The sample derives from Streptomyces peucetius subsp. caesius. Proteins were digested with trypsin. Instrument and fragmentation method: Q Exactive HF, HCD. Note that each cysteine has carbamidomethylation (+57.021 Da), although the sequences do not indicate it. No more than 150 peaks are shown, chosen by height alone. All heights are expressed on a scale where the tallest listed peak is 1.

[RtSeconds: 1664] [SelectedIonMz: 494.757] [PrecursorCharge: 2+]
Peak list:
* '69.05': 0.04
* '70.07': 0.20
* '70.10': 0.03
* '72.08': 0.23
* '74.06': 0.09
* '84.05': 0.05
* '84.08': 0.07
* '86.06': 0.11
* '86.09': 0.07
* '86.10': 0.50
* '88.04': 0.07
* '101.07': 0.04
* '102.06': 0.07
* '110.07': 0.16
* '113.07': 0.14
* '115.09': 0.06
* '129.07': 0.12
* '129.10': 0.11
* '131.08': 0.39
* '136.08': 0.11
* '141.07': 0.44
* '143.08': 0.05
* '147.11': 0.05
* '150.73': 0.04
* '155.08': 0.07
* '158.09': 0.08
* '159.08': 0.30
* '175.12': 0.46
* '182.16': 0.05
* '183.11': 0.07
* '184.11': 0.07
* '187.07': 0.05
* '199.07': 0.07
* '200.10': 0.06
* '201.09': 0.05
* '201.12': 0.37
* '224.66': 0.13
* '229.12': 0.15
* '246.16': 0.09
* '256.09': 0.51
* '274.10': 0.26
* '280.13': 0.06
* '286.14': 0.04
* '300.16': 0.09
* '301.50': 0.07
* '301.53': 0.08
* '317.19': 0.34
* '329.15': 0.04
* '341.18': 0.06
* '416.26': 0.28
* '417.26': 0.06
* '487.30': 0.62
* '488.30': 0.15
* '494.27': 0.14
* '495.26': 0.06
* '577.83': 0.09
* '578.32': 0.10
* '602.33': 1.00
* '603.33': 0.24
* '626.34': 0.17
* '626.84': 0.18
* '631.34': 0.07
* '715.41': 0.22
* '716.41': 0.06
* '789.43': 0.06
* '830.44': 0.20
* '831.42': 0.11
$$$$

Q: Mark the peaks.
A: {"175.12": "y_1", "246.16": "y_2", "317.19": "y_3", "416.26": "y_4", "487.30": "y_5", "602.33": "y_6", "715.41": "y_7", "830.44": "y_8", "159.08": "b_2", "274.10": "b_3", "158.09": "y_1-NH3", "300.16": "y_3-NH3", "141.07": "b_2-H2O", "256.09": "b_3-H2O", "131.08": "a_2", "115.09": "internal AA-CO", "143.08": "internal AA", "187.07": "internal DA", "201.12": "internal DL-CO", "229.12": "internal DL", "286.14": "internal DAV", "72.08": "Imm-V", "74.06": "Imm-T", "86.10": "Imm-L/I", "88.04": "Imm-D", "488.30": "y_5 isotope", "603.33": "y_6 isotope", "716.41": "y_7 isotope"}

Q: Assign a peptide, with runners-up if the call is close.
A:
  GTDLDAVAAR, 0.99

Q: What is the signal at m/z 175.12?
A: m/z 175.12 is labelled y_1, which refers to the last residue (R), charge 1+.